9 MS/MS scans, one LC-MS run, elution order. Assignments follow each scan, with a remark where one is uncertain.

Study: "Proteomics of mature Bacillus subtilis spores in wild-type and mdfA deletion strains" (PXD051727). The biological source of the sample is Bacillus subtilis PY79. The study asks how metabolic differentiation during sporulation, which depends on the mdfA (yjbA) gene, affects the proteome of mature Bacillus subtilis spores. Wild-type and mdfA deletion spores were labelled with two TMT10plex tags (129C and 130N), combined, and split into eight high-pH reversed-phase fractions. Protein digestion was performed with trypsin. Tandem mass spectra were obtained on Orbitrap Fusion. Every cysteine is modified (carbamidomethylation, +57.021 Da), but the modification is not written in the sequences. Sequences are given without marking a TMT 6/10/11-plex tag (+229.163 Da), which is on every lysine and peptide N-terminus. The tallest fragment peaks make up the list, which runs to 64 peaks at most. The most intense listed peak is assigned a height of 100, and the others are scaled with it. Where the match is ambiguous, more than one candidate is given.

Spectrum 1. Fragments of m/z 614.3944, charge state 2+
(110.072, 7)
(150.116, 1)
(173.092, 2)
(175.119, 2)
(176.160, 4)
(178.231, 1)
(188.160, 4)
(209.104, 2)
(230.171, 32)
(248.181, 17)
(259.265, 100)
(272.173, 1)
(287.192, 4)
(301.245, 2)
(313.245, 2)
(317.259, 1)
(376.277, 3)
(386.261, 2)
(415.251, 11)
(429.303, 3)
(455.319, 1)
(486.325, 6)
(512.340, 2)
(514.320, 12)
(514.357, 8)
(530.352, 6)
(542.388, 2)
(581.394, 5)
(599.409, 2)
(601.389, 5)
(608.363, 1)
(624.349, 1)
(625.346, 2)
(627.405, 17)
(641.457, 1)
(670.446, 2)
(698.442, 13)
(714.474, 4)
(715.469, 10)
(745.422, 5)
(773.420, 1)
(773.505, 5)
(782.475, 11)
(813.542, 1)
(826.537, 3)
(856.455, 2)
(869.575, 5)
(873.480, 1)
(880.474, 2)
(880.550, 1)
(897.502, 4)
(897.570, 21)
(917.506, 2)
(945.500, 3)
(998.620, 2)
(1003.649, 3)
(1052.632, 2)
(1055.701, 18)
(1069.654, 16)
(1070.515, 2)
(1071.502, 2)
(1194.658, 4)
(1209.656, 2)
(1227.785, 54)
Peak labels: 173.092 = y2, 230.171 = intact tag, 287.192 = b1, 415.251 = b2, 486.325 = a3, 512.340 = y3-H2O, 514.320 = b3, 530.352 = y3, 542.388 = int(LAK), 599.409 = a4, 601.389 = y4, 627.405 = b4, 641.457 = int(VLAK), 670.446 = a5, 698.442 = b5, 714.474 = y5, 813.542 = y6, 1055.701 = b6, 1227.785 = parent
Best hit: GQVLAKPG - almost certain
Source protein: Elongation factor Tu (tuf, P33166)

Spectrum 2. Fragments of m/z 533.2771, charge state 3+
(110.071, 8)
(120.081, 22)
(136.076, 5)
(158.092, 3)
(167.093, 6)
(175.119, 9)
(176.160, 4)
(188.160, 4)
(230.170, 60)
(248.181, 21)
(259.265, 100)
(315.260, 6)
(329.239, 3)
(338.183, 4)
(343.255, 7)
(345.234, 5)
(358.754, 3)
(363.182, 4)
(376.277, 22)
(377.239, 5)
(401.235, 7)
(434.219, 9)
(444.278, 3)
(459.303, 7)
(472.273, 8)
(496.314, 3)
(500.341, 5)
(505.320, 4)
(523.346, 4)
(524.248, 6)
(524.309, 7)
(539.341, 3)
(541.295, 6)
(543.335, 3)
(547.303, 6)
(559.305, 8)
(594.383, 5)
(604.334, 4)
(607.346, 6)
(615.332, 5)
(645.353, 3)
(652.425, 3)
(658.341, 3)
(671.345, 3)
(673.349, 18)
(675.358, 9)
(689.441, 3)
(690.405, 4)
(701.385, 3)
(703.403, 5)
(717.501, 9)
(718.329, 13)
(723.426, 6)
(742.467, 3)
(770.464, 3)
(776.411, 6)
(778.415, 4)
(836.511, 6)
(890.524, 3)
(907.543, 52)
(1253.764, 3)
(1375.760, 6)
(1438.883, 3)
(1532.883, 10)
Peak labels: 120.081 = imm F, 158.092 = y1-NH3, 175.119 = y1, 230.170 = intact tag, 338.183 = y6++, 363.182 = y3, 401.235 = b2, 434.219 = y4, 444.278 = a3, 472.273 = b3, 541.295 = b4-H2O, 547.303 = y5, 559.305 = b4, 645.353 = a5, 658.341 = y6-NH3, 673.349 = b5, 675.358 = y6, 776.411 = y7
Best hit: GNASNFTQLAGMR selected as M+2 - almost certain
Source protein: DNA-directed RNA polymerase subunit beta' (rpoC, P37871)

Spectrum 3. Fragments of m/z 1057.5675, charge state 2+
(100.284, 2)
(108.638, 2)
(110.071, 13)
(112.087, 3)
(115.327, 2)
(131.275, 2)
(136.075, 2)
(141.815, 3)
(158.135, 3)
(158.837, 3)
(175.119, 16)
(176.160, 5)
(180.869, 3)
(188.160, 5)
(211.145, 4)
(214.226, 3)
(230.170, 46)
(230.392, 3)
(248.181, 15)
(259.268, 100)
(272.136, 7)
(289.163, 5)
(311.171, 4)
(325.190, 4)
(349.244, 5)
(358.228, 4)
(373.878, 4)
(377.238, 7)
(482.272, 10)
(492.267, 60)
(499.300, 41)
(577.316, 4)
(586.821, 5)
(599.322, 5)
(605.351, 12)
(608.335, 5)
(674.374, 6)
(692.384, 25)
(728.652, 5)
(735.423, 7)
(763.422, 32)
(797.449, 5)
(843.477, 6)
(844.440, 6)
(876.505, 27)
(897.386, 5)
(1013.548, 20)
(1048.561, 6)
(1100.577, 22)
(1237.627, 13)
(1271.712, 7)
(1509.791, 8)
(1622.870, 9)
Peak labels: 110.071 = imm H, 112.087 = imm R-NH3, 175.119 = y1, 211.145 = int(PL), 230.170 = intact tag, 272.136 = y2-NH3, 289.163 = y2, 325.190 = int(PLN), 349.244 = a1, 377.238 = b1, 482.272 = y4-NH3, 492.267 = b2, 499.300 = y4, 577.316 = b9-H2O++, 605.351 = b3, 674.374 = b4-H2O, 692.384 = b4, 735.423 = a5, 763.422 = b5, 876.505 = b6, 1048.561 = parent-NH3++, 1237.627 = y12
Best hit: FDLSALHSAVSAGEPLNR selected as M+1 - almost certain
Source protein: Uncharacterized acyl--CoA ligase YtcI (ytcI, C0SPB0)

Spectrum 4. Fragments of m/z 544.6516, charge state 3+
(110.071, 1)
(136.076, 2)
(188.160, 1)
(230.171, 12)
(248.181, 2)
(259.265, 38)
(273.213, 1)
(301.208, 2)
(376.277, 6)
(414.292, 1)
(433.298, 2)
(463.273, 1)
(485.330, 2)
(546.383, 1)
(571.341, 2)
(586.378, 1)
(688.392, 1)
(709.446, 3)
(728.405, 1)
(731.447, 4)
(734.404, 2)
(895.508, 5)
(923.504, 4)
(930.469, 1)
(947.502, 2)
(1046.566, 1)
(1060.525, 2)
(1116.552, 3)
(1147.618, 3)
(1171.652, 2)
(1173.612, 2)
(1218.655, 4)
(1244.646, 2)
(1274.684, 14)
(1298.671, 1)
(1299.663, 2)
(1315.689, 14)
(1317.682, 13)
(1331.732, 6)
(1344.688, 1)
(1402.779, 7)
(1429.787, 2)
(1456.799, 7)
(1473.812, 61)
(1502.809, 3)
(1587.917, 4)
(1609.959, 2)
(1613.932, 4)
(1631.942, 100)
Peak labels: 136.076 = imm Y, 230.171 = intact tag, 273.213 = a1, 301.208 = b1, 376.277 = y1, 414.292 = b2, 433.298 = y2, 485.330 = b3, 546.383 = y3, 586.378 = b4, 709.446 = y4, 895.508 = a7, 923.504 = b7, 930.469 = y6-NH3, 947.502 = y6, 1046.566 = y7, 1147.618 = y8, 1218.655 = y9, 1331.732 = y10, 1631.942 = parent
Best hit: ALATVSEYLGK, carrying a sodium ion in place of a proton (+21.982 Da) at an undetermined site - about even

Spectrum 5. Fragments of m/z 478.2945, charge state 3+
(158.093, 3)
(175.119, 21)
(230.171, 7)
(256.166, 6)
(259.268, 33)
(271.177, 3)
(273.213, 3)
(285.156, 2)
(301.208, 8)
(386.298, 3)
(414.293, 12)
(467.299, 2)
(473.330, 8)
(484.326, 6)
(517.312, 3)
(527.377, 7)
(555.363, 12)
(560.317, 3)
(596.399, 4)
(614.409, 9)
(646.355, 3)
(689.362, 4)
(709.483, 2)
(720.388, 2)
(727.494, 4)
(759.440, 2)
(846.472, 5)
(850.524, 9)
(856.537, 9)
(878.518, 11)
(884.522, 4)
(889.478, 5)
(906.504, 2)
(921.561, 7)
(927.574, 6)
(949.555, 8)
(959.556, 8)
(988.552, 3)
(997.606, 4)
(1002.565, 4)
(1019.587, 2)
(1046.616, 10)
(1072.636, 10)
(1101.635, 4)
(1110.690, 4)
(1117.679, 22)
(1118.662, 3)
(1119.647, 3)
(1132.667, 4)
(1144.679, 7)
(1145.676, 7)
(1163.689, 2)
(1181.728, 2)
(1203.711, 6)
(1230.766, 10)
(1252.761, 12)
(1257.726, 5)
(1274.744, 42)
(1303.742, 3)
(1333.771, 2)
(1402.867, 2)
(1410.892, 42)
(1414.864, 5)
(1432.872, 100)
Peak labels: 158.093 = y1-NH3, 175.119 = y1, 230.171 = intact tag, 271.177 = y2-NH3, 273.213 = a1, 301.208 = b1, 386.298 = a2, 414.293 = b2, 467.299 = y4-NH3, 484.326 = y4, 527.377 = b3, 555.363 = y5, 596.399 = b4-H2O, 614.409 = b4, 689.362 = y6-NH3, 709.483 = b5-H2O, 727.494 = b5, 850.524 = a6, 878.518 = b6, 889.478 = y8-NH3, 906.504 = y8, 921.561 = a7, 949.555 = b7, 1002.565 = y9-NH3, 1019.587 = y9, 1046.616 = b8, 1117.679 = a9, 1132.667 = y10, 1145.676 = b9, 1432.872 = parent
Best hit: AILSLEAPVLR plus a sodium ion in place of a proton (+21.982 Da), site not determined - highly likely
Source protein: Pyruvate dehydrogenase E1 component subunit beta (pdhB, P21882)

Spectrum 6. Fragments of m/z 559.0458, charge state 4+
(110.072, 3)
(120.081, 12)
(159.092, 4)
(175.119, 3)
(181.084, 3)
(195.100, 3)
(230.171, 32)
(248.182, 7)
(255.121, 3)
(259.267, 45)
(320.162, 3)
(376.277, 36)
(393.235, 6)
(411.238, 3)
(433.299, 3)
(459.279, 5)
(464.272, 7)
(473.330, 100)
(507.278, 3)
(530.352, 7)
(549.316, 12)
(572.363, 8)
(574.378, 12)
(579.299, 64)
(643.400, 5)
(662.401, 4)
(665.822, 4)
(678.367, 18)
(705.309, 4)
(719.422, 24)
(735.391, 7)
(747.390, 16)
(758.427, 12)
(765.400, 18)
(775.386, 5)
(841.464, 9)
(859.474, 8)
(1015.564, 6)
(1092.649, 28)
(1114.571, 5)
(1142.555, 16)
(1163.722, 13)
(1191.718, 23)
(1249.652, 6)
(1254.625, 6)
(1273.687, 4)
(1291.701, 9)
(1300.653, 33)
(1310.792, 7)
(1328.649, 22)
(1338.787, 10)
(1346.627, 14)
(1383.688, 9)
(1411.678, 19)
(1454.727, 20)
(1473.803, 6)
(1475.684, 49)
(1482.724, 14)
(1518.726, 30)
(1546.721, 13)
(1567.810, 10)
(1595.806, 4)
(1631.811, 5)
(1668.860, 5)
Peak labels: no ion series assigned
Best hit: unidentified

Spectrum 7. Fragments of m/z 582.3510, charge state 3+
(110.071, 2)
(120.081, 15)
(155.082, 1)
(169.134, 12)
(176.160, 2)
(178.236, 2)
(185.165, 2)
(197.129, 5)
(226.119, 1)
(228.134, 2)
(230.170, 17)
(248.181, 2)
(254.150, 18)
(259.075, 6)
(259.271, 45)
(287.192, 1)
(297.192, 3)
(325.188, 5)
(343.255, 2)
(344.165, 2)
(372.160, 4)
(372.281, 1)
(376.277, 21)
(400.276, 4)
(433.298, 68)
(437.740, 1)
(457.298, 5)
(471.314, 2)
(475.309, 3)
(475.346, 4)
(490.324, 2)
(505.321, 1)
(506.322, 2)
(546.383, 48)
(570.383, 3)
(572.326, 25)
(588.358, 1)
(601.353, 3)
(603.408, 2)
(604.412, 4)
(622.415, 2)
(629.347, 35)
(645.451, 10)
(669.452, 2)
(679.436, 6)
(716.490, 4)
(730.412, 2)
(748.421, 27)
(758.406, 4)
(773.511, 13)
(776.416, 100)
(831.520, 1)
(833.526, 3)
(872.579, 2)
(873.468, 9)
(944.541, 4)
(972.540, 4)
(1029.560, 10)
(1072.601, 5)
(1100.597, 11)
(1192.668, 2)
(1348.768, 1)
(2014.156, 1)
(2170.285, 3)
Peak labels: 120.081 = imm F, 169.134 = int(PV-CO), 197.129 = int(PV), 228.134 = int(VGA), 230.170 = intact tag, 254.150 = int(PVG), 287.192 = b1, 325.188 = int(PVGA), 372.281 = a2, 376.277 = y1, 400.276 = b2, 433.298 = y2, 457.298 = b3, 546.383 = y3, 572.326 = b4, 601.353 = a5, 629.347 = b5, 645.451 = y4, 716.490 = y5, 748.421 = a6, 758.406 = b6-H2O, 773.511 = y6, 776.416 = b6, 872.579 = y7, 873.468 = b7, 944.541 = a8, 972.540 = b8, 1029.560 = b9, 1072.601 = a10, 1100.597 = b10
Best hit: GLGN(+0.98)GFPVGAVIGK - almost certain
Source protein: Acetylornithine aminotransferase (argD, P36839)

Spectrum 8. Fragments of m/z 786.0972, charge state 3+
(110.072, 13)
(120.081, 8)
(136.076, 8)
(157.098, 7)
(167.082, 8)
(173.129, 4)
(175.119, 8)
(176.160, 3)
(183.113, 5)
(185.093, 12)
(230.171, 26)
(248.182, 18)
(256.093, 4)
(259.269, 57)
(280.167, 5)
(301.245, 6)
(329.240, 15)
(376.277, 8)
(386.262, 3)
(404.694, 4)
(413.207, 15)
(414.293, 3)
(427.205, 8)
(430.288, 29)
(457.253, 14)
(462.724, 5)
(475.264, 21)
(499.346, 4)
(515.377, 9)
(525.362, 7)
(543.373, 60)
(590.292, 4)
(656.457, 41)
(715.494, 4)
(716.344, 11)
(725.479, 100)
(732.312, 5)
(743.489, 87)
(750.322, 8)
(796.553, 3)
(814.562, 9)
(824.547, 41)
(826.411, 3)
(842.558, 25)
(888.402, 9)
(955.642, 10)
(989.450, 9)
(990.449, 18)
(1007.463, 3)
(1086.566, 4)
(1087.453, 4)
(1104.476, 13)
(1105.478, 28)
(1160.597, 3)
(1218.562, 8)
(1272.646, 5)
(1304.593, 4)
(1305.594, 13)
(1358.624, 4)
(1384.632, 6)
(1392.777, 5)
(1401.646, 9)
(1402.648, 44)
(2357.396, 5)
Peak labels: no ion series assigned
Best hit: no reliable match

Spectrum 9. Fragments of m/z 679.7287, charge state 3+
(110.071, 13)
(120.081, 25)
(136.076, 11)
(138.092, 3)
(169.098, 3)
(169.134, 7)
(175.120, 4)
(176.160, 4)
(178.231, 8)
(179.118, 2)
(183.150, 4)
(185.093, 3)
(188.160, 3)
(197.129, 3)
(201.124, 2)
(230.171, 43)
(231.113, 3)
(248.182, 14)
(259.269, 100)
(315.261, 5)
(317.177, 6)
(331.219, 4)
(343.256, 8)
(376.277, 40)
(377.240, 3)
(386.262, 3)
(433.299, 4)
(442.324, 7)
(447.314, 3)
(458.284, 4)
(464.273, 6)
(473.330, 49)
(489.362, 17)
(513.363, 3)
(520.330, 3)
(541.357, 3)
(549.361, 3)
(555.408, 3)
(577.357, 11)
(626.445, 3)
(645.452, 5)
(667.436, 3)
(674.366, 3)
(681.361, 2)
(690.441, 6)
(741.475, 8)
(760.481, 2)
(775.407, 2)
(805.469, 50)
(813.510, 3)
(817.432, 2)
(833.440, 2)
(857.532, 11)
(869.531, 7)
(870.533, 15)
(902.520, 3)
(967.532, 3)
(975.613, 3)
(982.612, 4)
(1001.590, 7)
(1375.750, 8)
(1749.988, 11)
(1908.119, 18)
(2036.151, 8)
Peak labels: 120.081 = imm F, 230.171 = intact tag, 376.277 = y1, 377.240 = b1, 464.273 = b2, 473.330 = y2, 549.361 = a3, 577.357 = b3, 690.441 = b4, 805.469 = b5, 902.520 = b6, 1001.590 = b7
Best hit: FSILDPVN(+0.98)TFTVPK - more likely than not or FSILDPVNTFTVPK selected as M+1 - less likely
Either deamidation, or the instrument picked a heavier isotope.
Source protein: Probable NADH-dependent butanol dehydrogenase 1 (yugJ, O05239)